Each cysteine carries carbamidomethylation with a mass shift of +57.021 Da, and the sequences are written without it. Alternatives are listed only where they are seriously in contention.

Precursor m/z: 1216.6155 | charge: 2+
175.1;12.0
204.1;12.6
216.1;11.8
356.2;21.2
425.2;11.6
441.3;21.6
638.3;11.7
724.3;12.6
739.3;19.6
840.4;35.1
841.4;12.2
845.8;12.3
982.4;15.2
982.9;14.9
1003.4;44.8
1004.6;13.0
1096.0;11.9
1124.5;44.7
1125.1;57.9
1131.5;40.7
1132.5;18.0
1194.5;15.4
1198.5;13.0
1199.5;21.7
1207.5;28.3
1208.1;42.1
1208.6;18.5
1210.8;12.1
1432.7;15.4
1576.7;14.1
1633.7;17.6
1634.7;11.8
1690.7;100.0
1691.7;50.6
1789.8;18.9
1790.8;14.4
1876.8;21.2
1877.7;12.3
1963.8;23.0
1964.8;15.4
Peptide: AIGGGLSSVGGGSSTIKYTTTSSSSR[Methyl] (confidence 55%); alternatively something unlisted (confidence 45%)
Assignments:
175.1;12.0 [unknown]
204.1;12.6 [unknown]
216.1;11.8 [unknown]
356.2;21.2 [b5]
425.2;11.6 [unknown]
441.3;21.6 [a6]
638.3;11.7 [y6]
724.3;12.6 [b9-H2O]
739.3;19.6 [y7]
840.4;35.1 [y8]
841.4;12.2 [y8 13C]
845.8;12.3 [y17(2+)]
982.4;15.2 [b13-H2O or y20(2+)]
982.9;14.9 [unknown]
1003.4;44.8 [y9]
1004.6;13.0 [y9 13C]
1096.0;11.9 [y23(2+)]
1124.5;44.7 [y24(2+)]
1125.1;57.9 [unknown]
1131.5;40.7 [y10]
1132.5;18.0 [y10 13C]
1194.5;15.4 [unknown]
1198.5;13.0 [unknown]
1199.5;21.7 [unknown]
1207.5;28.3 [p-H2O(2+)]
1208.1;42.1 [unknown]
1208.6;18.5 [unknown]
1210.8;12.1 [unknown]
1432.7;15.4 [y13]
1576.7;14.1 [y15]
1633.7;17.6 [y16]
1634.7;11.8 [y16 13C]
1690.7;100.0 [y17]
1691.7;50.6 [y17 13C]
1789.8;18.9 [y18]
1790.8;14.4 [y18 13C]
1876.8;21.2 [y19]
1877.7;12.3 [y19 13C]
1963.8;23.0 [y20]
1964.8;15.4 [y20 13C]

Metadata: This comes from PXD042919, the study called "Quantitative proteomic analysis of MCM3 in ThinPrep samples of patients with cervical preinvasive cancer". The sample originates from Homo sapiens. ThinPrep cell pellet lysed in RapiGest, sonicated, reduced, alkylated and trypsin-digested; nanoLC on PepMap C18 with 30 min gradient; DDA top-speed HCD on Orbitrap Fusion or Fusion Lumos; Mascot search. Experimental condition: material: cervical cytology cells (ThinPrep liquid-based sample); method: Orbitrap Fusion Lumos, DDA. The peptides come from proteins digested with trypsin. MS2 resolution: low (0.5 m/z tolerance).